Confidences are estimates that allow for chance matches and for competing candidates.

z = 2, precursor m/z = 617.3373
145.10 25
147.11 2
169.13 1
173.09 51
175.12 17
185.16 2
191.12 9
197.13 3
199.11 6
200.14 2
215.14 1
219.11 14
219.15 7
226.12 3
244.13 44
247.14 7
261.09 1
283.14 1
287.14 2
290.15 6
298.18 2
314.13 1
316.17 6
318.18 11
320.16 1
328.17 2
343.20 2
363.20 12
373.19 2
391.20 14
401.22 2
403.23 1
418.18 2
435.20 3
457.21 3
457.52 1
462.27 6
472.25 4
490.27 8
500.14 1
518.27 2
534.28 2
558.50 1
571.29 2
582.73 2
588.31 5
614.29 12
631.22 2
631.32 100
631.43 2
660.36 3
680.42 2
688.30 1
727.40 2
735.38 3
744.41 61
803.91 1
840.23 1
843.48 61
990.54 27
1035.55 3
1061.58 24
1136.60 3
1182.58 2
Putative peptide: TAAFVIPVMER
Estimated confidence: very strong, 99%
Mods: none
Molecular formula: C56H92N14O15S
Calculated monoisotopic mass: 1232.6587 Da
Intensity explained: 89%
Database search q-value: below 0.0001
Protein: ATP-dependent RNA helicase (B9G79_02180, A0A1Z3N4Q4)
Position in protein: 52-62
Observed mass: 1232.660 Da
Assigned peaks: 175.12 (y_1); 435.20 (y_3); 534.28 (y_4); 631.32 (y_5); 316.17 (y_5^2); 744.41 (y_6); 843.48 (y_7); 990.54 (y_8); 1061.58 (y_9); 173.09 (b_2); 244.13 (b_3); 391.20 (b_4); 490.27 (b_5); 287.14 (y_2-NH3); 418.18 (y_3-NH3); 614.29 (y_5-NH3); 226.12 (b_3-H2O); 373.19 (b_4-H2O); 472.25 (b_5-H2O); 145.10 (a_2); 363.20 (a_4); 462.27 (a_5); 169.13 (int(PV-CO)); 191.12 (int(AF-CO)); 197.13 (int(PV)); 219.11 (int(AF)); 219.15 (int(FV-CO)); 247.14 (int(FV)); 261.09 (int(ME)); 290.15 (int(AAF)); 318.18 (int(AFV)); 328.17 (int(PVM)); 457.21 (int(PVME))

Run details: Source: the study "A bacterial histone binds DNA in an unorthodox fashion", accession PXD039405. Experimental condition: organism: Bdellovibrio bacteriovorus; material: cells; extract: whole cell extract; method: Q Exactive, HCD, 120 min gradient. The digest was prepared with trypsin. Fragmentation technique: HCD.